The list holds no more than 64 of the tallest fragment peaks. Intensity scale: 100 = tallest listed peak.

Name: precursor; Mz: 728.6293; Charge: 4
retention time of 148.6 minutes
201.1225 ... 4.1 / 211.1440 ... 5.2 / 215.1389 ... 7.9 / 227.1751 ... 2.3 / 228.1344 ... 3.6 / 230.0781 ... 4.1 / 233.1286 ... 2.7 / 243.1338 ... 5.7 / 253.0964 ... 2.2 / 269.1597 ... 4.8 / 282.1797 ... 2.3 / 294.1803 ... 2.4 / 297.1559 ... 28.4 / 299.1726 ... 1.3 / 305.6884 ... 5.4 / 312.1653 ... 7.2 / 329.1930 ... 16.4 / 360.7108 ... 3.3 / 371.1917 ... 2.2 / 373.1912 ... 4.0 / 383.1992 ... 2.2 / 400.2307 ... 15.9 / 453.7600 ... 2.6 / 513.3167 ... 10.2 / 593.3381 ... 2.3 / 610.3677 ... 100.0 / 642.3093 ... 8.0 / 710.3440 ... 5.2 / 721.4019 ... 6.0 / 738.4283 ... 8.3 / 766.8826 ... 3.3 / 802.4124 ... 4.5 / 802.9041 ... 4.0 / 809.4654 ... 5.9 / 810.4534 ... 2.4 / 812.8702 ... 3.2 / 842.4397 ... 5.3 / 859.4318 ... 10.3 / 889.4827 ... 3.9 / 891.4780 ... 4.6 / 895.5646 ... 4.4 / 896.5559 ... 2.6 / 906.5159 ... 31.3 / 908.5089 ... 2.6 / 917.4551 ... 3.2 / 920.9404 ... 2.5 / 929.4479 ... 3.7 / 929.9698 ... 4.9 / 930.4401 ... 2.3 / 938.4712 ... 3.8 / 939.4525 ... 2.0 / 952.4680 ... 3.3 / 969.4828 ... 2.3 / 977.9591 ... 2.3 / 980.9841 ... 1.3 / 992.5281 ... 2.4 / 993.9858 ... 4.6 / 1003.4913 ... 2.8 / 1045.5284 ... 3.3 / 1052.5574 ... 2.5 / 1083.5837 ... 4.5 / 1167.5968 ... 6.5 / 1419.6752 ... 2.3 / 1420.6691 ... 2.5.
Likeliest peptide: LEQEVSRPIDHDLANWTPAQPLAPGR at M+1 (0.90)
Mods: none
Monoisotopic mass: 2909.4784 Da
Bonds covered: 17 of 25
Organism: Homo sapiens
Residues the ladder does not order: L1-E2, E4-R7, P8-I9, H11-D12, P24-R26
Assigned peaks:
  211.1440 PI internal
  215.1389 a2
  243.1338 b2
  282.1797 PLA internal
  297.1559 PAQ internal
  299.1726 LAN internal
  305.6884 y6 2+
  312.1653 y3-NH3
  329.1930 y3
  371.1917 b3
  383.1992 y4-NH3
  400.2307 y4
  453.7600 y9 2+
  513.3167 y5
  593.3381 y6-NH3
  610.3677 y6
  710.3440 b12 2+
  721.4019 y7-NH3
  738.4283 y7
  766.8826 b13 2+
  802.4124 b14 2+
  809.4654 y8
  842.4397 b7
  859.4318 b15 2+
  889.4827 y9-NH3
  906.5159 y9
  920.9404 y17-H2O 2+
  929.9698 y17 2+
  952.4680 b16 2+
  993.9858 b17-H2O 2+
  1052.5574 b9
  1167.5968 b10
  1419.6752 b12
  1420.6691 b12 iso1

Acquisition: Organism of origin: Homo sapiens. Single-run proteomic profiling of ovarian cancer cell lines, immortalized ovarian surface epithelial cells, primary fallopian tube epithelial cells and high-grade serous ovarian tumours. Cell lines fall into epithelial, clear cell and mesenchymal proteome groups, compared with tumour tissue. Sample conditions: material: cell line; strain: JHOS4. The enzyme used for digestion was trypsin. These are HCD spectra.